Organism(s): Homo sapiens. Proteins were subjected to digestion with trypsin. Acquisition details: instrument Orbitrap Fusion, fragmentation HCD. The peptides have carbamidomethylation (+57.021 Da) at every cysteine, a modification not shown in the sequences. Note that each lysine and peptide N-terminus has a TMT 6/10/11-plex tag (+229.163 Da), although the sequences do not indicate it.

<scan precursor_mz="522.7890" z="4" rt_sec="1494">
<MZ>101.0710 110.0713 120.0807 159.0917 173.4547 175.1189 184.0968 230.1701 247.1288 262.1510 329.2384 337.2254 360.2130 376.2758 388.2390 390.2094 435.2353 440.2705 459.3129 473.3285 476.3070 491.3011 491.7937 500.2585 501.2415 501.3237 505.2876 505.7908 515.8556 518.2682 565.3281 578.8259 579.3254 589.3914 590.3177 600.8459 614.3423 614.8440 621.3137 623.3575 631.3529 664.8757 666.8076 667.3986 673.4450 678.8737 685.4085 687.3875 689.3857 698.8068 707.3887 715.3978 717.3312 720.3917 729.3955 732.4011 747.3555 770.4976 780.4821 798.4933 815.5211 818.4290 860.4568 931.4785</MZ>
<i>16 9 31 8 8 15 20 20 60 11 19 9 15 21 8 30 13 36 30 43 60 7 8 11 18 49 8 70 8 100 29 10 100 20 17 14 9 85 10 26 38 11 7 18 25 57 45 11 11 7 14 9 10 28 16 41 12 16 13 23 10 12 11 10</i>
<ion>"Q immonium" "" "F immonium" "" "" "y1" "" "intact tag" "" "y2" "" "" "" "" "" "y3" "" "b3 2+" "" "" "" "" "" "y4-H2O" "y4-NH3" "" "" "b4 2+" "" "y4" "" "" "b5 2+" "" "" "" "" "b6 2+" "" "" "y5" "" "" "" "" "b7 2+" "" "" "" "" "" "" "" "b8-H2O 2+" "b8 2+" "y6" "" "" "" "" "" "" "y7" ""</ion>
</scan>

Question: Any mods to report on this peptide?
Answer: The answer is no.

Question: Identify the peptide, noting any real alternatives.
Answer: KYEMFAQTLQQSR
Confidence: near certain
Likely interfering peptide: AMTGVEQWPYR (3+), giving y3 435.2353, b4 590.3177, y4 621.3137, b5 689.3857, b6 818.4290